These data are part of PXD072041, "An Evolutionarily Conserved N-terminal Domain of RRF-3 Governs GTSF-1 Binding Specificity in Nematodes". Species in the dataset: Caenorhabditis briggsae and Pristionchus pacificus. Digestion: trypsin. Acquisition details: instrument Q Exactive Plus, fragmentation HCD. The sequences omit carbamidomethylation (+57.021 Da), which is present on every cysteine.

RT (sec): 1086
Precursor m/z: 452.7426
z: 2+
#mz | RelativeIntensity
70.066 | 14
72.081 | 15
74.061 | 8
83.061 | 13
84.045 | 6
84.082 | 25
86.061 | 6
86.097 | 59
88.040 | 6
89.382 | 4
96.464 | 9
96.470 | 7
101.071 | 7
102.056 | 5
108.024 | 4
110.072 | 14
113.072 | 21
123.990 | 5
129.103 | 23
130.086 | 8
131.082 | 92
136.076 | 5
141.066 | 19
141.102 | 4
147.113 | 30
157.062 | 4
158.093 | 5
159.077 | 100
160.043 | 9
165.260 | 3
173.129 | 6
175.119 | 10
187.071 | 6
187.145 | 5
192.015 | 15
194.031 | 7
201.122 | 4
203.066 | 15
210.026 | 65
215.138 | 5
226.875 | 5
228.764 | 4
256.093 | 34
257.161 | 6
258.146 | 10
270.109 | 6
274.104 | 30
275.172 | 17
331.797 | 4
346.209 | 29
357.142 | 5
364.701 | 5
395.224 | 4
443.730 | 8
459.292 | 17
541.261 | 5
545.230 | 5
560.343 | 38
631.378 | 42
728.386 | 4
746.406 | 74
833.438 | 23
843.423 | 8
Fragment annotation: 74.061 = Imm-T, 84.045 = Imm-Q-17, 84.082 = Imm-K-17, 86.097 = Imm-L/I, 88.040 = Imm-D, 101.071 = Imm-Q, 129.103 = y1-18, 130.086 = y1-17, 131.082 = a2, 141.066 = b2-18, 147.113 = y1, 159.077 = b2, 187.071 = DA internal, 187.145 = TL-28 internal, 203.066 = SD internal, 215.138 = TL internal, 256.093 = b3-18, 257.161 = y2-18, 258.146 = y2-17, 274.104 = b3, 275.172 = y2, 346.209 = y3, 364.701 = y7-18^2, 459.292 = y4, 541.261 = b6-18, 560.343 = y5, 631.378 = y6, 746.406 = y7, 833.438 = y8
Best candidate: ASDATLAQK - 99%
PTMs: none | Elemental formula: C37H65N11O15 | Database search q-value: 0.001 | Measured neutral mass: 903.471 Da | Order taken from the database: none